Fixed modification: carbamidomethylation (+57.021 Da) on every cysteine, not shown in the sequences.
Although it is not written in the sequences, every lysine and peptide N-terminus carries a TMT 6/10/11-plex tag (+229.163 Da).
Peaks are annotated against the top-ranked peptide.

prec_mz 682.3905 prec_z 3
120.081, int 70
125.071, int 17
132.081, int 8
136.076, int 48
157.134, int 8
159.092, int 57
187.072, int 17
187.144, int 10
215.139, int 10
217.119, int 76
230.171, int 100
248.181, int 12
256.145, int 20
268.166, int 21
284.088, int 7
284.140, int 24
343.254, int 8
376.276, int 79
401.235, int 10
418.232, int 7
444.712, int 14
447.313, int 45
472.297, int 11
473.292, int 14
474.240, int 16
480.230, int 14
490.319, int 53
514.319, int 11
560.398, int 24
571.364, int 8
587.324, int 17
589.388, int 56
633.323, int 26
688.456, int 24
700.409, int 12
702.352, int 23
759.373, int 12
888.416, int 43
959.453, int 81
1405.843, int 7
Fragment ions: y1 +K at 376.28 | y2 +N at 490.32 | y3 +V at 589.39 | y4 +V at 688.46 | b2 +ED at 474.24 | b3 +I at 587.32 | b4 +D at 702.35 | b5 +G at 759.37 | b6 +E at 888.42 | b7 +A at 959.45 | y2-NH3 at 473.29 | cleaved tag at 230.17
Proposed sequence: EDIDGEALATLVVNK
Probability correct: 0.99
Theoretical neutral mass: 2044.1458 Da; Error: +1.9 ppm; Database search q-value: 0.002; Protein: Heat shock protein 60 (EMIHUDRAFT_459873, R1D6F2); Location: 293-307; Taxon: Emiliania huxleyi; Specificity: one end was not made by the enzyme; Order taken from the database: E1-D2, L8-L11

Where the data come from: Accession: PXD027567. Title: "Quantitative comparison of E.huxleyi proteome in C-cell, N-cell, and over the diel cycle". Source organism: Emiliania huxleyi. Proteins were proteolysed with trypsin. MS/MS on Q Exactive HF, fragmentation by HCD.